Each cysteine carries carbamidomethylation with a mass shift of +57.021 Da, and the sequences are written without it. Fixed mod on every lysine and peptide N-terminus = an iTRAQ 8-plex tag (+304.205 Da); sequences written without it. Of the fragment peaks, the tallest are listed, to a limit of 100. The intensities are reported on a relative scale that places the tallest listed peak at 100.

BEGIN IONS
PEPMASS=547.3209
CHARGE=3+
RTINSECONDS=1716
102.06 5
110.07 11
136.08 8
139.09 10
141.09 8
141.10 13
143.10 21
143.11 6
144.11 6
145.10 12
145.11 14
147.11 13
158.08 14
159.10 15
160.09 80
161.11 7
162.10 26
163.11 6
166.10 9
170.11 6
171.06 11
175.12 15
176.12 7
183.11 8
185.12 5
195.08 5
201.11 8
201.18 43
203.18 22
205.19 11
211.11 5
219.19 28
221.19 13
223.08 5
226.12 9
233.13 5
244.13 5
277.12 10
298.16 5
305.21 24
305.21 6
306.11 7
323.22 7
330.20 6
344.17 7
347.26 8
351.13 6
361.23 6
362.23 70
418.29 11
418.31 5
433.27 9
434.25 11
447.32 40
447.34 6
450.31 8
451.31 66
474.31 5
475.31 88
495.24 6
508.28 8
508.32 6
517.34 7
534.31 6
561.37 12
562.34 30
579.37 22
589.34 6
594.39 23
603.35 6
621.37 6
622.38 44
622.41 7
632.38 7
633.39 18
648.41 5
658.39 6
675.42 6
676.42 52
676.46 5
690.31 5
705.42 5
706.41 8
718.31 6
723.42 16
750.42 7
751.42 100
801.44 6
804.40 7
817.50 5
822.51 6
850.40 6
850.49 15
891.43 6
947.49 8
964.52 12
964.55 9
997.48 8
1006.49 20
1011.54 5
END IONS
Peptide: GLFEVNPQK
Confidence: 99%
Chemical formula: C61[13C]14H122N18[15N]2O20
Explained intensity: 41%
Backbone bonds with an ion: 8 of 8
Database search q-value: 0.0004
Source protein: Adipocyte plasma membrane-associated protein (Apmap, Q9D7N9)
Position in protein: 170-178
Measured neutral mass: 1638.941 Da
Residues whose order the peaks leave open: none
Ions assigned:
751.42: b4
475.31: b2
362.23: b1
451.31: y1
676.42: y3
622.38: b3
447.32: a2
562.34: y2-NH3
594.39: a3
579.37: y2
723.42: a4
850.49: b5
964.52: b6
330.20: y3-NH3^2
305.21: tag ion
102.06: imm E

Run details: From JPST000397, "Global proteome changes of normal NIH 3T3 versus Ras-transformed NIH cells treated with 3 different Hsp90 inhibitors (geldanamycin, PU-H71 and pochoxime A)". The sample is from Mus musculus. The sample: material: cultured fibroblast cells; time: 24 h treatment; medium: DMEM with 10% fetal bovine serum; mixed in run: normal NIH-3T3 and Ras-transformed NIH-3T3 cells treated with vehicle (DMSO), geldanamycin, PU-H71 or pochoxime A. The protease here was trypsin. Mass spectrometer used: TripleTOF 5600.